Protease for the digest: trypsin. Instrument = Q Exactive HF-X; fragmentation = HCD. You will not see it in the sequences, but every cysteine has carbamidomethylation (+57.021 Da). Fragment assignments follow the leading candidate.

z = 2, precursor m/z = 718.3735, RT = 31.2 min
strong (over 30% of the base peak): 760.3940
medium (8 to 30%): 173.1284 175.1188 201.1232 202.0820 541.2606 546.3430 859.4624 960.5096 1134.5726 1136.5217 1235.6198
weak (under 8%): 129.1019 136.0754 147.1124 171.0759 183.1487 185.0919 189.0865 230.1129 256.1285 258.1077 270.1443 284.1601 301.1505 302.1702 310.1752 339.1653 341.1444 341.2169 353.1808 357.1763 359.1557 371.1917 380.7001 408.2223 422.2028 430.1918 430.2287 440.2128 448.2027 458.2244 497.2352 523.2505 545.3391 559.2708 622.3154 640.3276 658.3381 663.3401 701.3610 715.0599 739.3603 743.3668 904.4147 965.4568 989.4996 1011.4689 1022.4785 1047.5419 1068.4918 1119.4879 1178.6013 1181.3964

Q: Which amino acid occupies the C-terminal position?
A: Arginine, R.

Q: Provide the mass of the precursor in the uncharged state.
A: Neutral mass: 1434.732 Da; formula: (m/z − 1.00728) × 2.

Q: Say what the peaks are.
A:
  175.1188 y1 +R
  663.3401 y7
  760.3940 y8 +P
  380.7001 y8^2
  859.4624 y9 +V
  960.5096 y10 +T
  1047.5419 y11 +S
  1134.5726 y12 +S
  1235.6198 y13 +T
  201.1232 b2 +TV
  302.1702 b3 +T
  743.3668 y8-NH3
  284.1601 b3-H2O
  371.1917 b4-H2O
  458.2244 b5-H2O
  559.2708 b6-H2O
  658.3381 b7-H2O
  173.1284 a2
  171.0759 int(TS-H2O)
  185.0919 int(PS)
  189.0865 int(TS)
  230.1129 int(SAA)
  256.1285 int(PSA)

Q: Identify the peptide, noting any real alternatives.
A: TVTSSTVPSAATSAR [99%]
Another precursor seems to contribute: SNVNGPETNDVYK, 2+, precursor 718.84. Ions: y1 147.1124, b2 202.0820, b3 301.1505, y2 310.1752, y6 739.3603, y8 965.4568, y9 1022.4785, y10 1136.5217